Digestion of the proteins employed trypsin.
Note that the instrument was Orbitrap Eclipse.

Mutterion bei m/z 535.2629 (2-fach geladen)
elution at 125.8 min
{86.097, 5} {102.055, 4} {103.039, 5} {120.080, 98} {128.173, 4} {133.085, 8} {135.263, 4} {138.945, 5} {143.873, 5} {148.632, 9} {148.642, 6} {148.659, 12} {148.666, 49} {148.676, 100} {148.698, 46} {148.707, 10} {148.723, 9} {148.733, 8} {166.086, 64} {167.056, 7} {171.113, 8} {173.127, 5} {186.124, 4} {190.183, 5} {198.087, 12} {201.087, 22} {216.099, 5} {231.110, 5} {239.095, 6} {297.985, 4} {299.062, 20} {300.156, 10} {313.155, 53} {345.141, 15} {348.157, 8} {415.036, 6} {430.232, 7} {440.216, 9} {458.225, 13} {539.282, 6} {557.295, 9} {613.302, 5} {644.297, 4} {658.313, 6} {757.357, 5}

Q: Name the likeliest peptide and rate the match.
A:
1) GSAEIVAEFF, probability 99%

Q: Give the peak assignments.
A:
120.080,immonium F
166.086,y(1)
313.155,y(2)
201.087,internal-AE
345.141,b(4)
458.225,b(5)
198.087,b(3)-H2O
300.156,internal-VAE
557.295,b(6)
440.216,b(5)-H2O
171.113,internal-VA
348.157,internal-AEF
430.232,a(5)
539.282,b(6)-H2O
216.099,b(3)
86.097,immonium L/I
102.055,immonium E